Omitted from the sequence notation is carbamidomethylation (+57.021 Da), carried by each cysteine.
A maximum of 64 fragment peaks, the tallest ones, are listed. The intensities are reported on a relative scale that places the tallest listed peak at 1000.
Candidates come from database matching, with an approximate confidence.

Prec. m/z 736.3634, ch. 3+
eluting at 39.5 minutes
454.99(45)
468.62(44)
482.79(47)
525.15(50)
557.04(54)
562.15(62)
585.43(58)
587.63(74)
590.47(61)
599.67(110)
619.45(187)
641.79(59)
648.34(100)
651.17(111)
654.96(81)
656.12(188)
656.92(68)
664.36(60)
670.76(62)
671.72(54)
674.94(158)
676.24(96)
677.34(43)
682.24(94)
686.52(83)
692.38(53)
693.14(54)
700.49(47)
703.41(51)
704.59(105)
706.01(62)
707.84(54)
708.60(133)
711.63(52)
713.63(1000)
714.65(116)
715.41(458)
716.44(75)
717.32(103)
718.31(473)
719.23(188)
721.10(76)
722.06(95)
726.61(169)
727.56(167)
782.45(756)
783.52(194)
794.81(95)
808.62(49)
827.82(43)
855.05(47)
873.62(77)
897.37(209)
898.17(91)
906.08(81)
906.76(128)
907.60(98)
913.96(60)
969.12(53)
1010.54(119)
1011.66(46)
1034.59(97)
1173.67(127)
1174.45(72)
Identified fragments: 782.45 = y6+, 897.37 = y7+, 1010.54 = y8+, 1173.67 = y9+, 587.63 = y9++, 794.81 = y13++, 619.45 = b5+, 1034.59 = b9+, 599.67 = b10++, 656.12 = b11++, 713.63 = b12++, 704.59 = b12-H2O++, 783.52 = y6+ isotope, 898.17 = y7+ isotope, 1011.66 = y8+ isotope
Candidate sequences:
1. SRYPDSTVKYIDPSYM[Oxidation]IR (0.90)
Modifications: oxidation on M16
Chemical formula: C98H151N25O31S
Error: -2.0 ppm
Share of listed intensity explained: 42%
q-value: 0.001
Species: Trypanosoma brucei
Measured neutral mass: 2206.068 Da
Stretches of unproven order: S1-D5, S6-K9, P13-R18

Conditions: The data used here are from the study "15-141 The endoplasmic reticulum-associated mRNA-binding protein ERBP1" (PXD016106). The analysed material came from Trypanosoma brucei. Enzyme: trypsin. Instrument and fragmentation method: LTQ Orbitrap, CID. The fragment scans are low resolution (about ±0.5 m/z).